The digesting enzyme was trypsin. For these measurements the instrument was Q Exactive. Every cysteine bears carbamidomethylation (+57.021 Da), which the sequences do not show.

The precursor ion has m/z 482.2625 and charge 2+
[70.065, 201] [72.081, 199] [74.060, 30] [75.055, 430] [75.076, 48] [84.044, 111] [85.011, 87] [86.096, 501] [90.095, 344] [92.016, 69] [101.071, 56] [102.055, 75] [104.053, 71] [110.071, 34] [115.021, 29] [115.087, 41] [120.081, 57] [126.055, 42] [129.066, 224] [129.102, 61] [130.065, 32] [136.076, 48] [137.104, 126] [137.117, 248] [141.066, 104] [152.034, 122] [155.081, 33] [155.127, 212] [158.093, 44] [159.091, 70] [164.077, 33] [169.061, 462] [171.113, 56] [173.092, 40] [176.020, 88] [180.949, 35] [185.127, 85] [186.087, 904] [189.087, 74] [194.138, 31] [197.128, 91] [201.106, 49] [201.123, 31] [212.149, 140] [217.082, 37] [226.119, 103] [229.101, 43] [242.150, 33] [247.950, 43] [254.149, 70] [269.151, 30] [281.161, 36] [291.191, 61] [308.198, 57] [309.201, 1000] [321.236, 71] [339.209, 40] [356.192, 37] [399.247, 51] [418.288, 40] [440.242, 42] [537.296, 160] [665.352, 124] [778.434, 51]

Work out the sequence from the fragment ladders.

A neutral mass of 962.510 Da follows from the precursor at m/z 482.2625 with charge 2+.

y series, reading in from the C-terminus, initial value water plus a proton (19.018):
y1 155.127: +136.109 = K(+8.01)
y2 212.149: +57.022 = G
y3 309.201: +97.052 = P
y4 440.242: +131.041 = M
y5 537.296: +97.054 = P
y ion 665.352: +128.056 = maybe Q, or A + G; order not shown
y ion 778.434: +113.082 = L/I
Going from the last y ion to the whole peptide (MH+): 185.08 = maybe A + N, or G + Q; order not shown

b series | from N-terminus | start H+ (1.007):
b2 186.087: +185.080 = maybe A + N, or G + Q; order not shown
b4 356.192: +170.105 = maybe A + V, or G + L/I; order not shown

Joining the ladders at b 356.192 and y 665.352: 57.02 = G
Joining the ladders at b 356.192 and y 537.296: 71.04 = A

Putting the steps together: (185.080 Da)LGAPMPGK[Label:13C(6)15N(2)]. This is not a full sequence. Leu and Ile weigh the same, so both are written L.

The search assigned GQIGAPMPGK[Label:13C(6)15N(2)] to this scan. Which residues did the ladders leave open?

185.080: GQ, 185.080 by calculation
Calculated mass 962.510 Da; observed 962.510 Da.

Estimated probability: 0.99
Marked peaks:
y1 +K[Label:13C(6)15N(2)] 155.127
y2 +G 212.149
y3 +P 309.201
y4 +M 440.242
y5 +P 537.296
y5(2+) 269.151
y7 +GA 665.352
y8 +I 778.434
b2 +GQ 186.087
b4 +IG 356.192
y1-18 137.117
y2-18 194.138
y3-18 291.191
b2-17 169.061
b3-18 281.161
a2 158.093
internal-GA 129.066
internal-PG 155.081
internal-IG 171.113
internal-PM-28 201.106
internal-GAP 226.119
internal-PM 229.101
internal-QI 242.150
P immonium 70.065
Q-17 immonium 84.044
L/I immonium 86.096
Q immonium 101.071
M immonium 104.053